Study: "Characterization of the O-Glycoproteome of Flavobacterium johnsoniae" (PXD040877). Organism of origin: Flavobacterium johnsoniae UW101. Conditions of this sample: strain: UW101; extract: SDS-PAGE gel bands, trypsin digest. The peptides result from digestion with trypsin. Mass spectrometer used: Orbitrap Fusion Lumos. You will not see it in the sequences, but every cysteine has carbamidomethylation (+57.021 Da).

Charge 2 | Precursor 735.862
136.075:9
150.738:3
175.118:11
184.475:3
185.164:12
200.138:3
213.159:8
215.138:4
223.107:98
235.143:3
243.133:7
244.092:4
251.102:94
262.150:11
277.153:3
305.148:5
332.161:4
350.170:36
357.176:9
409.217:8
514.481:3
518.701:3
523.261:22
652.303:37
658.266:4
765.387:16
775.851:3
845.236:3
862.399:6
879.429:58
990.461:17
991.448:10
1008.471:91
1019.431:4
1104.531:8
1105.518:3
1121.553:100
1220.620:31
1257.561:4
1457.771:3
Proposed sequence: SYVLENLENFSR - 99%
Mods: none
Molecular formula: C65H99N17O22
Matched intensity: 93%
Bonds covered: 10 of 11
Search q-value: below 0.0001
Species: Flavobacterium johnsoniae
Measured neutral mass: 1469.709 Da
Stretches of unproven order: S1-Y2
Interpreted peaks: 136.075 imm. Y, 175.118 y1, 185.164 int(VL-CO), 213.159 int(VL), 215.138 int(LE-CO), 223.107 a2, 243.133 int(LE), 244.092 int(EN), 251.102 b2, 262.150 y2, 332.161 b3-H2O, 350.170 b3, 357.176 int(LEN), 409.217 y3, 523.261 y4, 652.303 y5, 765.387 y6, 862.399 y7-NH3, 879.429 y7, 990.461 y8-H2O, 991.448 y8-NH3, 1008.471 y8, 1104.531 y9-NH3, 1121.553 y9, 1220.620 y10